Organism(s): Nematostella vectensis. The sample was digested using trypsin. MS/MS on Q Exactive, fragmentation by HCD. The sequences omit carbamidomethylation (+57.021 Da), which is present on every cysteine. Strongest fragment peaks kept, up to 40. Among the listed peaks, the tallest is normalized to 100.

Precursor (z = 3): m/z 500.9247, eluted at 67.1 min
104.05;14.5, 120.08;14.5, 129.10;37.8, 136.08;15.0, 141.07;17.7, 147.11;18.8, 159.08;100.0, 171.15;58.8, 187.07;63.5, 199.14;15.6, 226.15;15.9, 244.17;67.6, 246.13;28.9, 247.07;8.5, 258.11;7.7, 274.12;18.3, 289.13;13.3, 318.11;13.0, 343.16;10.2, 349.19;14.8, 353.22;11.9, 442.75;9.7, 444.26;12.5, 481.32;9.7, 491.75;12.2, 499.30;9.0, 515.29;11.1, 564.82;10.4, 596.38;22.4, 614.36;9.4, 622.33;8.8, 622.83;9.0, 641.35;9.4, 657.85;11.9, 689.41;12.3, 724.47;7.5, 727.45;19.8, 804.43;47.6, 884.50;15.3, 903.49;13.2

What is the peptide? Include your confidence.
DAADMICKPGVVPK (0.99)

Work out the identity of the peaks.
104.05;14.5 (M immonium), 120.08;14.5 (unassigned), 129.10;37.8 (y1-H2O), 136.08;15.0 (unassigned), 141.07;17.7 (unassigned), 147.11;18.8 (y1), 159.08;100.0 (a2), 171.15;58.8 (internal VV-CO), 187.07;63.5 (b2), 199.14;15.6 (internal VV), 226.15;15.9 (y2-H2O), 244.17;67.6 (y2), 246.13;28.9 (internal IC-CO), 247.07;8.5 (internal DM), 258.11;7.7 (b3), 274.12;18.3 (internal IC), 289.13;13.3 (internal CK), 318.11;13.0 (internal ADM), 343.16;10.2 (unassigned), 349.19;14.8 (unassigned), 353.22;11.9 (internal PGVV), 442.75;9.7 (y8(2+)), 444.26;12.5 (unassigned), 481.32;9.7 (unassigned), 491.75;12.2 (unassigned), 499.30;9.0 (y9(2+)), 515.29;11.1 (unassigned), 564.82;10.4 (y10(2+)), 596.38;22.4 (y6), 614.36;9.4 (unassigned), 622.33;8.8 (y11(2+)), 622.83;9.0 (y11(2+) 13C), 641.35;9.4 (unassigned), 657.85;11.9 (y12(2+)), 689.41;12.3 (unassigned), 724.47;7.5 (y7), 727.45;19.8 (unassigned), 804.43;47.6 (unassigned), 884.50;15.3 (y8), 903.49;13.2 (unassigned)

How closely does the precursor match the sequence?
Calculation gives m/z 500.9232, hence an error of +3.1 ppm.